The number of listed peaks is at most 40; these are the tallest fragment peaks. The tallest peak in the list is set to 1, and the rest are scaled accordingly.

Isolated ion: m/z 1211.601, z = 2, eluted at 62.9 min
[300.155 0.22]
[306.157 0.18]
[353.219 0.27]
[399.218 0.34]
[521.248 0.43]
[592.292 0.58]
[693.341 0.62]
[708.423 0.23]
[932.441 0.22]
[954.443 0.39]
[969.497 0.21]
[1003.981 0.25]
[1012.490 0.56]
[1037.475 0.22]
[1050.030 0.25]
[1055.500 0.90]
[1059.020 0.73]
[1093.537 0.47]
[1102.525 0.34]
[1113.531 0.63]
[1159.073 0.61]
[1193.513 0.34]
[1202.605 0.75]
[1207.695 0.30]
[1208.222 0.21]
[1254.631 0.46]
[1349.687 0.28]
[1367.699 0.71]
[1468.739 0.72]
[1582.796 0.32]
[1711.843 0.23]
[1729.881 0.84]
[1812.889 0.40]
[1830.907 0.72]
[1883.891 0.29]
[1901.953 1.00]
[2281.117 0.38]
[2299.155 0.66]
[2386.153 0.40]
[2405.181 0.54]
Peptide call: ELGVPIVMHDYLTGGFTANTSLS
Conf.: near certain, 99%
Runners-up: n/a
Elemental formula: C108H168N26O35S | Monoisotopic mass: 2421.1886 Da | Share of listed intensity explained: 81% | Backbone bonds with an ion: 13 of 22 | Protein: Ribulose bisphosphate carboxylase large chain (rbcL, O03042) | Observed mass: 2421.187 Da
Interpreted peaks:
* 306.16 = y3
* 521.25 = y5
* 592.29 = y6
* 693.34 = y7
* 954.44 = y10
* 1055.50 = y11
* 1012.49 = y19^2
* 300.16 = b3
* 399.22 = b4
* 708.42 = b7
* 1254.63 = b11
* 1367.70 = b12
* 1468.74 = b13
* 1582.80 = b15
* 1729.88 = b16
* 1830.91 = b17
* 1901.95 = b18
* 1059.02 = b20^2
* 1102.53 = b21^2
* 1159.07 = b22^2
* 1037.48 = y11-H2O
* 1003.98 = y19-NH3^2
* 1349.69 = b12-H2O
* 1711.84 = b16-H2O
* 1812.89 = b17-H2O
* 1883.89 = b18-H2O
* 1050.03 = b20-H2O^2
* 1093.54 = b21-H2O^2
* 2299.16 = b22-H2O
* 1202.61 = precursor-H2O^2

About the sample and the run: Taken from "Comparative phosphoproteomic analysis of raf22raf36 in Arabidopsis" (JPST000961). Taxonomy: Arabidopsis thaliana. Peptides were produced with trypsin as the protease. Instrument used: TripleTOF 5600.